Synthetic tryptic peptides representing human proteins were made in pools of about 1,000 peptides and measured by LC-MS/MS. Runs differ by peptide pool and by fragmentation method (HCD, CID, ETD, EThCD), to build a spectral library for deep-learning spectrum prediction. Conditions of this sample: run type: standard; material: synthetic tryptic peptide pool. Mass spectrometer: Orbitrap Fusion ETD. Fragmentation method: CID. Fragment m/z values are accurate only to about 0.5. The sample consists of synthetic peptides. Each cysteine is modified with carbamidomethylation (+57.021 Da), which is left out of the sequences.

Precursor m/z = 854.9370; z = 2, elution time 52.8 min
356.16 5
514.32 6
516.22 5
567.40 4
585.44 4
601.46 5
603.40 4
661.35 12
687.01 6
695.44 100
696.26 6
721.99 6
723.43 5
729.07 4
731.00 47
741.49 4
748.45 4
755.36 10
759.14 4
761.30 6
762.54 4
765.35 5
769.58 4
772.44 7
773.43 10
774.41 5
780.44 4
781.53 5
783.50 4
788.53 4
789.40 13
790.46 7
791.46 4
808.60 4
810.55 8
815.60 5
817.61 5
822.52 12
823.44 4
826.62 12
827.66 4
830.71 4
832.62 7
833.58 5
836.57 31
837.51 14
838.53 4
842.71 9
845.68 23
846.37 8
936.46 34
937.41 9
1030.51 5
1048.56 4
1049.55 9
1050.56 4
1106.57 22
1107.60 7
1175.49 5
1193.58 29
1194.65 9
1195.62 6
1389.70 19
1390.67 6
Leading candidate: FTAPVSGIFQFSASLH (prob. 0.99)
Modified residues: none
Calculated monoisotopic mass: 1707.8621 Da
Share of listed intensity explained: 61%
Cleavages seen: 11 of 15
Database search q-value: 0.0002
Measured neutral mass: 1707.859 Da
Stretches of unproven order: P4-V5, S12-A13, S14-H16
Assignments: 356.16 = y3 | 514.32 = y5 | 661.35 = y6 | 789.40 = y7 | 936.46 = y8 | 1049.55 = y9 | 1106.57 = y10 | 1193.58 = y11 | 1389.70 = y13 | 695.44 = y13 2+ | 731.00 = y14 2+ | 781.53 = y15 2+ | 516.22 = b5 | 603.40 = b6 | 773.43 = b8 | 1048.56 = b10 | 1195.62 = b11 | 585.44 = b6-H2O | 755.36 = b8-H2O | 1030.51 = b10-H2O | 774.41 = b8 13C | 790.46 = y7 13C | 937.41 = y8 13C | 1050.56 = y9 13C | 1107.60 = y10 13C | 1194.65 = y11 13C | 1390.67 = y13 13C